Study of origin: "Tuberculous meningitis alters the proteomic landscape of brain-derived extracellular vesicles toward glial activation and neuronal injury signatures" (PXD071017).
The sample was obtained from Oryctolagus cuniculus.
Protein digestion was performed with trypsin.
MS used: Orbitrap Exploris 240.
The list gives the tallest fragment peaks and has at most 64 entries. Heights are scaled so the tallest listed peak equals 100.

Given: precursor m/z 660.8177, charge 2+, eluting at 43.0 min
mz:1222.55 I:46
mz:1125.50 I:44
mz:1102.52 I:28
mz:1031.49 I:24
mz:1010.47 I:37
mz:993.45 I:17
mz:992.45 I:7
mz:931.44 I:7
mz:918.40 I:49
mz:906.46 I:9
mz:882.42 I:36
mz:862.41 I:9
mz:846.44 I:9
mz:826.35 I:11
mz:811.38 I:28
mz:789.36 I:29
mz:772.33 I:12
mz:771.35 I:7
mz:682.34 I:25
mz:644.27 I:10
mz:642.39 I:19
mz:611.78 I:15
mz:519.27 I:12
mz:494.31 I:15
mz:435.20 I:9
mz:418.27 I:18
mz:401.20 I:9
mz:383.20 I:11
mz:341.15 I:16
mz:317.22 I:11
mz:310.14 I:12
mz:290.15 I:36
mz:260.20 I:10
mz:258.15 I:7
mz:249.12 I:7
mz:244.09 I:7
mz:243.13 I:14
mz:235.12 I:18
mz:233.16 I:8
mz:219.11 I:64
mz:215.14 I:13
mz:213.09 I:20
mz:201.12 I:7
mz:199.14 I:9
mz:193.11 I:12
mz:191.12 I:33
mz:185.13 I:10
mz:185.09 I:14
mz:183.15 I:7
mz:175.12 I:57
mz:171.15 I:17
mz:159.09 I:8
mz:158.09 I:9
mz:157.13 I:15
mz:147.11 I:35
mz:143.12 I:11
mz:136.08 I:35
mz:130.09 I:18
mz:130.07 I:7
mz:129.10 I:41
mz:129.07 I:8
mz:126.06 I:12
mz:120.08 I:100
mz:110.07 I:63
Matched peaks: 175.12 = y1, 435.20 = y3, 789.36 = y6, 918.40 = y7, 1031.49 = y8, 1102.52 = y9, 219.11 = b2, 290.15 = b3, 158.09 = y1-NH3, 644.27 = y5-NH3, 771.35 = y6-H2O, 772.33 = y6-NH3, 191.12 = a2, 120.08 = immonium F
Putative IDs:
1) FAALEQPEMER [99%]
Modified residues: none
Calculated monoisotopic mass: 1319.6180 Da
Precursor mass error: +2.2 ppm
Explained intensity: 35%
Backbone bonds with an ion: 6 of 10
Protein: Microtubule-associated protein (MAP2, A0A5F9CBQ4)
Protein positions: 1318-1328
Protein's organism: Oryctolagus cuniculus
Order taken from the database: F1-A2, Q6-E8, M9-E10